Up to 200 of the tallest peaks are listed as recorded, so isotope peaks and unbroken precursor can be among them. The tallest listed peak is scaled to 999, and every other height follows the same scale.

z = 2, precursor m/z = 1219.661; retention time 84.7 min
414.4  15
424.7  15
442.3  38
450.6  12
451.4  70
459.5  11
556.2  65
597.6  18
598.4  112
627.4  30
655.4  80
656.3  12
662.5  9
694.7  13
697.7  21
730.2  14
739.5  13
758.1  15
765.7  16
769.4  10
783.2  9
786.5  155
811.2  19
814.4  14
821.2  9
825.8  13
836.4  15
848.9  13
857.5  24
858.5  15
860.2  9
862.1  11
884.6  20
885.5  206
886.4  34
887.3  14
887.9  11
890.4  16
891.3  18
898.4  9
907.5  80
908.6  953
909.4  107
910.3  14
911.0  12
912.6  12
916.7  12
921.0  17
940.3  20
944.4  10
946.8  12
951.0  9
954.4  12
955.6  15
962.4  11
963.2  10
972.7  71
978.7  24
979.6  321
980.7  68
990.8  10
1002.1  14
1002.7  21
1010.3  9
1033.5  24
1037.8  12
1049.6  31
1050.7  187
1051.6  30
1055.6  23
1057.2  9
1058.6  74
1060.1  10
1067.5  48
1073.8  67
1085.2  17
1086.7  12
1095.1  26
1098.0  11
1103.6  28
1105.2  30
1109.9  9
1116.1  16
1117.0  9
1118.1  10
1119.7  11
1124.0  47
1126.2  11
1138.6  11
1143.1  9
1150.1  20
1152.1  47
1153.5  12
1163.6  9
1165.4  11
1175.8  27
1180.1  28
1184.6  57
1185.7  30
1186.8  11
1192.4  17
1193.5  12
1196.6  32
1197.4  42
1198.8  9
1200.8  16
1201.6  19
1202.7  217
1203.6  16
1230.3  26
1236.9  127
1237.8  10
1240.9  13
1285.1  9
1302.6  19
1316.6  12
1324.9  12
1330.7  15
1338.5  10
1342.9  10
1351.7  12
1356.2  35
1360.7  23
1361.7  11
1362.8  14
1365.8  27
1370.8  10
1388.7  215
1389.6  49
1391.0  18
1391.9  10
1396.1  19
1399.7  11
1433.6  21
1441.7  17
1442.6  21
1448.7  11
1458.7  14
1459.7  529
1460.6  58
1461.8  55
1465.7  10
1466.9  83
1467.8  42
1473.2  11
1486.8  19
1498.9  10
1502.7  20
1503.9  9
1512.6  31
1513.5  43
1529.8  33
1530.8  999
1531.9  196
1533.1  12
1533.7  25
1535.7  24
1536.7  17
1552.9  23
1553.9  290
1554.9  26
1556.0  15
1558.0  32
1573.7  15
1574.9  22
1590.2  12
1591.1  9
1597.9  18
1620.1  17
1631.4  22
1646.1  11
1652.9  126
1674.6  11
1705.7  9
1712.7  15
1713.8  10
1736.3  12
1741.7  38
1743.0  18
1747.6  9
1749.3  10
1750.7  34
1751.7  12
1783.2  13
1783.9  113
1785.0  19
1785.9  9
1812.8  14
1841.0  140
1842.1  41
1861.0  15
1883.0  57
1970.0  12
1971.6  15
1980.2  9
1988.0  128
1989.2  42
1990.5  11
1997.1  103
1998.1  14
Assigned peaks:
442.3	b1
451.4	y1
556.2	b2
598.4	y2
627.4	a3
655.4	b3
656.3	b3 M+1
786.5	b4
857.5	a5
885.5	b5
886.4	b5 M+1
908.6	y5
909.4	y5 M+1
972.7	b6
979.6	y6
980.7	y6 M+1
1033.5	y7-NH3
1050.7	y7
1051.6	y7 M+1
1055.6	b7-H2O
1184.6	b8-H2O
1202.7	b8
1203.6	b8 M+1
1236.9	y8
1237.8	y8 M+1
1360.7	a9
1365.8	y9
1388.7	b9
1389.6	b9 M+1
1459.7	b10
1460.6	b10 M+1
1466.9	y10
1467.8	y10 M+1
1530.8	b11
1531.9	b11 M+1
1553.9	y11
1554.9	y11 M+1
1652.9	y12
1783.9	y13
1785.0	y13 M+1
1841.0	b14
1842.1	b14 M+1
1883.0	y14
1988.0	b15
1989.2	b15 M+1
1997.1	y15
1998.1	y15 M+1
ID: [TMTpro]-HNVMVSTEWAAPNVFK[TMTpro] - secure, 99%
PTMs: a TMTpro tag on the N-terminus and a TMTpro tag on K16; Molecular formula: C99[13C]14H174N24[15N]4O29S; Calculated mass: 2437.3073 Da; Bonds covered: 13 of 15; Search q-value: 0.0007; Precursor neutral mass: 2437.307 Da

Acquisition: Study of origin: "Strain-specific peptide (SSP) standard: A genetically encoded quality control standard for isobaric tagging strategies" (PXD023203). Organism(s): Mus musculus. Sample details: material: liver; mixed channels: liver from 8 mouse strains (129S1/SvImJ, A/J, C57BL/6J, CAST/EiJ, NOD/ShiLtJ, NZO/HlLtJ, PWK/PhJ, WSB/EiJ). The peptides come from proteins digested with trypsin. Spectra were acquired by CID fragmentation; the instrument was Orbitrap Eclipse. Fragments were measured at unit resolution, so match them within 0.5 m/z.